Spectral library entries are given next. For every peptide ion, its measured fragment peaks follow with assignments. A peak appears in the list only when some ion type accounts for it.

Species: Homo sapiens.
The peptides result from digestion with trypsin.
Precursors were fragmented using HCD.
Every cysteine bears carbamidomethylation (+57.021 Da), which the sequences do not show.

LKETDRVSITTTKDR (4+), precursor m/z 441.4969
929.504, 12 [b8]
761.395, 88 [y13++]
752.890, 22 [y13-H2O++ isotope]
752.389, 20 [y13-H2O++]
721.382, 82 [y6]
703.371, 10 [y6-H2O]
696.874, 76 [y12++]
646.351, 14 [y11++]
620.334, 97 [y5]
603.307, 11 [y5-NH3]
550.630, 26 [y14+++]
519.287, 100 [y4]
508.267, 21 [y13+++ isotope]
507.932, 19 [y13+++]
502.263, 16 [y4-NH3]
465.254, 32 [b8++]
456.250, 11 [b8-H2O++]
418.239, 67 [y3]
361.193, 16 [y6++]
310.671, 22 [y5++]
290.145, 33 [y2]
260.147, 14 [y4++]
242.186, 12 [b2]
230.149, 12 [internal-TK]
203.102, 12 [internal-TT]
185.091, 12 [internal-TT-H2O]
175.118, 81 [y1]
175.108, 10 [internal-TT-CO]
Confidence: 99%

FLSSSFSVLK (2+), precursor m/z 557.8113
967.545, 4 [y9]
854.460, 51 [y8]
767.422, 5 [y7]
680.394, 3 [y6]
446.290, 3 [y4]
261.159, 19 [b2]
260.196, 5 [y2]
233.165, 86 [a2]
201.124, 25 [internal-LS]
147.113, 5 [y1]
130.086, 5 [y1-NH3]
129.102, 12 [y1-H2O]
120.081, 100 [Imm-F]
Confidence: 99%

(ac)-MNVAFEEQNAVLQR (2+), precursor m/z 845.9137
1305.664, 36 [y11 isotope]
1304.664, 35 [y11]
1233.623, 53 [y10]
1176.505, 7 [b10]
1086.549, 36 [y9]
957.506, 33 [y8]
828.463, 16 [y7]
586.363, 17 [y5]
515.330, 19 [y4]
458.206, 57 [b4]
416.260, 49 [y3]
387.169, 100 [b3]
359.174, 35 [a3]
303.177, 9 [y2]
288.101, 65 [b2]
175.119, 9 [y1]
174.057, 24 [b1]
146.062, 3 [a1]
Confidence: 99%